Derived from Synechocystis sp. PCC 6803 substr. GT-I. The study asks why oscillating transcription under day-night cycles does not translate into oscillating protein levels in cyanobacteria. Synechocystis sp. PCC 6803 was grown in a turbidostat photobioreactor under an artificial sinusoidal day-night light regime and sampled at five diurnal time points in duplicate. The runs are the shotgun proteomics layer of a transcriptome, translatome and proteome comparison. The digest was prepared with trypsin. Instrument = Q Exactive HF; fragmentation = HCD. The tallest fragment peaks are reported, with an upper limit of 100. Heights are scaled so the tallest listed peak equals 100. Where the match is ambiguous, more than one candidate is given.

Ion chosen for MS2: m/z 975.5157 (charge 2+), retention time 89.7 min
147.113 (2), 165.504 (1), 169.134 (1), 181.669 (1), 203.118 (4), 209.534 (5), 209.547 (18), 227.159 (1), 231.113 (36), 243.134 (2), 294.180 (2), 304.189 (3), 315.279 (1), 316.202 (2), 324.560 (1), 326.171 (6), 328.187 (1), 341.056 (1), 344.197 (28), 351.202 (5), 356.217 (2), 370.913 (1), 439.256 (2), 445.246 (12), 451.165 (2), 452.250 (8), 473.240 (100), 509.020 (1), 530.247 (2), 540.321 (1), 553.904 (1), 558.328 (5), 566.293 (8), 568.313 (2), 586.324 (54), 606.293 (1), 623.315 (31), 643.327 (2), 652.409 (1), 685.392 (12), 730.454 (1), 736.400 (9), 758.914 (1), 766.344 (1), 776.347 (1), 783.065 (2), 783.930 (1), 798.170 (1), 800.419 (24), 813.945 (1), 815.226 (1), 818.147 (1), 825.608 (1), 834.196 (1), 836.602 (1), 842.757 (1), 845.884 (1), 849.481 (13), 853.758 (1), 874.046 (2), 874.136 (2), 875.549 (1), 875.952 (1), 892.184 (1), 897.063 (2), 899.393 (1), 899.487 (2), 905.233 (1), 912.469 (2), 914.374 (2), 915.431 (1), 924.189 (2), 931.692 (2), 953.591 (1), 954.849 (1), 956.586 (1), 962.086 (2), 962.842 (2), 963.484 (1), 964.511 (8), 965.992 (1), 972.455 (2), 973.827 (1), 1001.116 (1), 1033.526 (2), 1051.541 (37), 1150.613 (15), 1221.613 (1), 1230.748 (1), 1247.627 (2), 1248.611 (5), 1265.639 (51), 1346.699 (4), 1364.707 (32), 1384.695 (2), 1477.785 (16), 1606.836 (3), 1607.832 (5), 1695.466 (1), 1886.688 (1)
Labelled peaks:
* 147.113 = y1
* 203.118 = a2
* 231.113 = b2
* 243.134 = int. LE
* 294.180 = y2
* 316.202 = a3
* 328.187 = int. LVD
* 344.197 = b3
* 351.202 = y3
* 356.217 = int. LEL
* 445.246 = a4
* 452.250 = y4
* 473.240 = b4
* 558.328 = a5
* 566.293 = y5
* 568.313 = b5-H2O
* 586.324 = b5
* 606.293 = y6-NH3
* 623.315 = y6
* 685.392 = b6
* 736.400 = y7
* 800.419 = b7
* 849.481 = y8
* 899.487 = b8
* 964.511 = y9
* 1033.526 = y10-H2O
* 1051.541 = y10
* 1150.613 = y11
* 1247.627 = y12-H2O
* 1248.611 = y12-NH3
* 1265.639 = y12
* 1346.699 = y13-H2O
* 1364.707 = y13
* 1477.785 = y14
* 1606.836 = y15
* 1607.832 = y15 isotope
Possible identities:
- [Delta:H(2)C(2)]-FGLELVDVSDLLGNTGFK: 0.90
Monoisotopic mass: 1949.0146 Da | Share of listed intensity explained: 82% | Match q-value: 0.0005 | Precursor neutral mass: 1949.017 Da